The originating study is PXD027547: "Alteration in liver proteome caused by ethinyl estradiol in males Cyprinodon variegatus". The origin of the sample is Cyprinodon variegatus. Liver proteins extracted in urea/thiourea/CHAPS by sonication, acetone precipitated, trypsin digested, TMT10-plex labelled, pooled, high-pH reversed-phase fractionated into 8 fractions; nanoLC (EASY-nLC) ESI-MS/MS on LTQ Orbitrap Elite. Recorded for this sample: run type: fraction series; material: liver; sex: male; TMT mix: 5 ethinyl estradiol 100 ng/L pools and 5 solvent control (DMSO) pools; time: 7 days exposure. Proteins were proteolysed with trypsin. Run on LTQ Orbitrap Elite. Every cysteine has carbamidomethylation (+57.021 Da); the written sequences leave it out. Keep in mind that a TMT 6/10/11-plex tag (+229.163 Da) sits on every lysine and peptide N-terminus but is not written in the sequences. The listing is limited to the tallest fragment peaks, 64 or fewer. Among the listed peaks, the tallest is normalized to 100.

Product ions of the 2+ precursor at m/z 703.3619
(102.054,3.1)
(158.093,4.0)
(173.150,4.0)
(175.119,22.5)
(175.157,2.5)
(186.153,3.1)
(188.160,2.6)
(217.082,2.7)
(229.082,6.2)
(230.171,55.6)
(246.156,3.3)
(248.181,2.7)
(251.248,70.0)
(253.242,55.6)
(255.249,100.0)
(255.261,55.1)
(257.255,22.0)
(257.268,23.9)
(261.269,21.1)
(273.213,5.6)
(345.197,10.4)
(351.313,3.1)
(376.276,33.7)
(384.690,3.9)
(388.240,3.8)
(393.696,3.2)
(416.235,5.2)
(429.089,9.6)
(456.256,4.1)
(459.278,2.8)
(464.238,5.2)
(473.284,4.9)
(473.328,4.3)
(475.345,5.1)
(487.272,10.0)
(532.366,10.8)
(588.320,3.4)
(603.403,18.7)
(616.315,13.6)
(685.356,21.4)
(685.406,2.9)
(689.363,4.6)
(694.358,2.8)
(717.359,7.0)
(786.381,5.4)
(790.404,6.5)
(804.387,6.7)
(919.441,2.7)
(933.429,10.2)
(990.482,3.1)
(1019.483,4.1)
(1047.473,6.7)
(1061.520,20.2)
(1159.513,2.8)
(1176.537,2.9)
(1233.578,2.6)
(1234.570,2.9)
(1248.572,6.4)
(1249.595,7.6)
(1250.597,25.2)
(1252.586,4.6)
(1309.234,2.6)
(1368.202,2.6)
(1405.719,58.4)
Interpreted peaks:
175.119: y1 +R
246.156: y2 +A
473.284: y4 +NL
689.363: y6 +SE
790.404: y7 +T
919.441: y8 +E
990.482: y9 +A
1061.520: y10 +A
345.197: b1 +D
416.235: b2 +A
487.272: b3 +A
616.315: b4 +E
717.359: b5 +T
804.387: b6 +S
933.429: b7 +E
1047.473: b8 +N
158.093: y1-17
456.256: y4-17
786.381: b6-18
388.240: a2
459.278: a3
588.320: a4
1019.483: a8
694.358: precursor-18^2+
1405.719: precursor
102.054: imm E
230.171: intact tag
Possible identities:
1. DAAETSENLAR | near certain, 99%
Modified residues: only the fixed ones
Calculated monoisotopic mass: 1404.7048 Da
Cleavages seen: 10 of 10
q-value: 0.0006
From protein: Ubiquinol-cytochrome-c reductase complex assembly factor 3 (A0A3Q2DGX2)
Position in protein: 65-75
Organism: Cyprinodon variegatus
Precursor neutral mass: 1404.709 Da